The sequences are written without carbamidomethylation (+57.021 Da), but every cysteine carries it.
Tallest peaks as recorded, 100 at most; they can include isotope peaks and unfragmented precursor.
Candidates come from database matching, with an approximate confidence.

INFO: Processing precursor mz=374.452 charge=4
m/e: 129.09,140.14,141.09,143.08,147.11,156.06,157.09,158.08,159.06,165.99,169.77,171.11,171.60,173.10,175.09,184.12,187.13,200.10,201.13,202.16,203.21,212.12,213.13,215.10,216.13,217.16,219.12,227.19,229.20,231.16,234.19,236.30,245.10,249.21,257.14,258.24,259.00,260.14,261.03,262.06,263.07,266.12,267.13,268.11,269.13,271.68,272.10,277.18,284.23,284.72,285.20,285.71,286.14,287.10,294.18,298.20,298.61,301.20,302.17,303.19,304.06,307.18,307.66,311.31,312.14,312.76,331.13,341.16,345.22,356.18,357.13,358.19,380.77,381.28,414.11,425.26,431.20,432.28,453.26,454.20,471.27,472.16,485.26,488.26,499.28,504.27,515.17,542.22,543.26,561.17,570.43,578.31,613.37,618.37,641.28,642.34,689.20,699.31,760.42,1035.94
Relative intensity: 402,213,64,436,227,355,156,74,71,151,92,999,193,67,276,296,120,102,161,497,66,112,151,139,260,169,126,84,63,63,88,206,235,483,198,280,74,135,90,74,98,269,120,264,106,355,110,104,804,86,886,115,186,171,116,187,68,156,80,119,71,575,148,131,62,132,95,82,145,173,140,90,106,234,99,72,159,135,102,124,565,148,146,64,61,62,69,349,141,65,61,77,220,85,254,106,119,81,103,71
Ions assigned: 147.11 [y1 +K], 284.23 [y2 +H], 431.20 [y3 +F], 216.13 [y3++], 578.31 [y4 +F], 285.20 [b2 +RK], 356.18 [b3 +A], 471.27 [b4 +D], 236.30 [b4++], 641.28 [b6 +VA], 266.12 [y2-H2O], 453.26 [b4-H2O], 129.09 [a1 or y1-H2O], 143.08 [b2++ or y2++], 285.71 [b5++ or y6+++], 454.20 [b4-NH3 or y7-H2O++], 472.16 [b4 13C], 642.34 [b6 13C]
Possible identities:
- RKADVAFEFFHK (prob. 99%)
Elemental formula: C71H103N19O17
Share of listed intensity explained: 29%
Bonds covered: 8 of 11
Source protein: Xylose isomerase (xylA, Q7A9X4)
Location: 81-92
Species: Escherichia coli
Neutral mass: 1493.779 Da
Residues whose order the peaks leave open: R1-K2, V5-A6, F7-E8

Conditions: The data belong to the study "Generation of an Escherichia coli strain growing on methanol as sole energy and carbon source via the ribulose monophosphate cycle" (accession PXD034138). Source organism: Escherichia coli. The sample: material: cells. Protein cleavage by trypsin. The instrument used was Orbitrap Fusion Lumos. The fragment scans are low resolution (about ±0.5 m/z).